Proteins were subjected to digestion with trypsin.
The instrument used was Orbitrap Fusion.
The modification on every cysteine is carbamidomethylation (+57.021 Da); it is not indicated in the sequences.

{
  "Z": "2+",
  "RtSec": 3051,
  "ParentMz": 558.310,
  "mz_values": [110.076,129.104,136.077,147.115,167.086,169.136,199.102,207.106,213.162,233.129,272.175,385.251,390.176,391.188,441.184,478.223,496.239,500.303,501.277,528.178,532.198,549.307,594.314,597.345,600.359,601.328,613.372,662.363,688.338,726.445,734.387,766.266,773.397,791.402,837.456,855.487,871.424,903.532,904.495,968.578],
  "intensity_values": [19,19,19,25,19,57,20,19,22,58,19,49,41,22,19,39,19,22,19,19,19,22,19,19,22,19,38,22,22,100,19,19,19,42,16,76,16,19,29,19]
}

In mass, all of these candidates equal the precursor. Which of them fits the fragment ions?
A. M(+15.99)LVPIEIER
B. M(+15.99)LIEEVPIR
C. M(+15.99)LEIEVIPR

C
Count the b and y ions that match: 2 for A, 4 for B and 7 for C.

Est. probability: 99%
Peak identities: {"272.18": "y2", "385.25": "y3", "613.37": "y5", "726.45": "y6", "855.49": "y7", "968.58": "y8", "390.18": "b3", "233.13": "a2", "549.31": "precursor-H2O^2"}